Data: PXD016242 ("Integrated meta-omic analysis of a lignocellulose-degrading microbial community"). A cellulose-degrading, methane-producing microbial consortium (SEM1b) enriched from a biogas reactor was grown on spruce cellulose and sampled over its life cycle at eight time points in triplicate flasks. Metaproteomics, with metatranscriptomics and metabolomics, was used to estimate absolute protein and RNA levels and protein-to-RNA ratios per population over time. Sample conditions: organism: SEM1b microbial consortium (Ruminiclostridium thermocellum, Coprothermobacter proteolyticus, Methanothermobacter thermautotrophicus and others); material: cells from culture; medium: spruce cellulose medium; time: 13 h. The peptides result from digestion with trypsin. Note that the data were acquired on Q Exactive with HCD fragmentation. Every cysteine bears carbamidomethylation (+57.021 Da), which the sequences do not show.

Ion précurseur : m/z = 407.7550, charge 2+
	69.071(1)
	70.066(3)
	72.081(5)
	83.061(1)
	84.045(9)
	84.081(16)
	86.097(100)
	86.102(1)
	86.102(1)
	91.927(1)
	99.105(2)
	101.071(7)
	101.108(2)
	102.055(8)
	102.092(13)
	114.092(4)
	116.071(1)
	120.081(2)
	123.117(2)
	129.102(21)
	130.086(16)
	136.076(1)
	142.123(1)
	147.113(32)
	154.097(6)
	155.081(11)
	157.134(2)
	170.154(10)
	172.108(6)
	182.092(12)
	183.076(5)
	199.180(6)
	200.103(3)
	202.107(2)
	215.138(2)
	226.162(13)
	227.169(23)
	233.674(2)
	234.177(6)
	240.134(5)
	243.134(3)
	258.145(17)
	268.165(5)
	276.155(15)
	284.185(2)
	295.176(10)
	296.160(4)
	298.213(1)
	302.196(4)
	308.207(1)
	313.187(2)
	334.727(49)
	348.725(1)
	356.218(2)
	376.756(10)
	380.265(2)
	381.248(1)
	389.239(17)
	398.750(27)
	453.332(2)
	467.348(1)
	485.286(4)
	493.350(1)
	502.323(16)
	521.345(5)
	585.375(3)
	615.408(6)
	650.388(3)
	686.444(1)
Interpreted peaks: y1 at 147.113; y2 at 276.155; y3 at 389.239; y4 at 502.323; y5 at 615.408; y5(2+) at 308.207; y6 at 686.444; b2 at 200.103; b3 at 313.187; y1-18 at 129.102; y1-17 at 130.086; y2-18 at 258.145; b2-18 at 182.092; b2-17 at 183.076; b3-18 at 295.176; b3-17 at 296.160; b5-18 at 521.345; b6-18 at 650.388; a1 at 101.071; a2 at 172.108; precursor-18(2+) at 398.750; internal LE-28 at 215.138; internal LE at 243.134; internal AIL at 298.213; internal LLE at 356.218; immonium E-18 at 84.045; immonium K-17 at 84.081; immonium L/I at 86.097; immonium K at 101.108; immonium E at 102.055
Putative IDs: {"QAILLEK": "50%", "QALLLEK": "50%"}